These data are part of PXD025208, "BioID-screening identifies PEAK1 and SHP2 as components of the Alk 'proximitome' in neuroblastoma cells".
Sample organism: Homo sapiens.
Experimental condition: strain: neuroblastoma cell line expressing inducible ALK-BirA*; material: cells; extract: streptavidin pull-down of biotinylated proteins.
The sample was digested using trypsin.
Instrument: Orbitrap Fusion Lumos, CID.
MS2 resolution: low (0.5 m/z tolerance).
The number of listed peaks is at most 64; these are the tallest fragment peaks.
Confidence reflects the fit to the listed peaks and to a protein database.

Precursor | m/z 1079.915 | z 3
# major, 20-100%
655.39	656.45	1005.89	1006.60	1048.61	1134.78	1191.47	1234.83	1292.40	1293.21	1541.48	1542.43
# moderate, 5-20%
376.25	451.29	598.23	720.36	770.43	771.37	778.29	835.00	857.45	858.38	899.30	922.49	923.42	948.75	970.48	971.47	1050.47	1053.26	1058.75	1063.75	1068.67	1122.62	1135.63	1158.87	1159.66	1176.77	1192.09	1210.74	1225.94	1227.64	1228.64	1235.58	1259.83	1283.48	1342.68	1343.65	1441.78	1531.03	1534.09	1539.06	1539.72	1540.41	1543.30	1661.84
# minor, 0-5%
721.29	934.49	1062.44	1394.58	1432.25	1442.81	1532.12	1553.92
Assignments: {"y1+ +K(tmtpro)": 451.29, "y2+ +F": 598.23, "y3+ +G": 655.39, "y4+ +N(deam)": 770.43, "y5+ +S": 857.45, "y6+ +L": 970.48, "y8+ +QE": 1227.64, "y9+ +D": 1342.68, "y10+ +V": 1441.78, "y13++ +K(tmtpro)LE": 1058.75, "y15++ +TV": 1158.87, "y17++ +SD": 1259.83, "b1+ +(tmtpro)-A": 376.25, "b4+ +TQD": 720.36, "b6+ +SD": 922.49, "b8+ +TV": 1122.62, "b11++ +K(tmtpro)LE": 899.30, "b12++ +V": 948.75, "b13++ +D": 1005.89, "b15++ +QE": 1134.78, "b16++ +L": 1191.47, "b17++ +S": 1234.83, "b18++ +N(deam)": 1292.40, "y3+ isotope": 656.45, "y4+ isotope": 771.37, "b6+ isotope": 923.42, "y8+ isotope": 1228.64, "y10+ isotope": 1442.81}
Best hit: (tmtpro)-ATQDSDTVK(tmtpro)LEVDQELSN(deam)GFK(tmtpro), 98%
Modifications: a TMTpro tag on the N-terminus, a TMTpro tag on K9, deamidation on N18 and a TMTpro tag on K21
Calculated mass: 3236.7234 Da
Explained intensity: 57%
Backbone bonds with an ion: 13 of 20
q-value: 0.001
Neutral mass: 3236.723 Da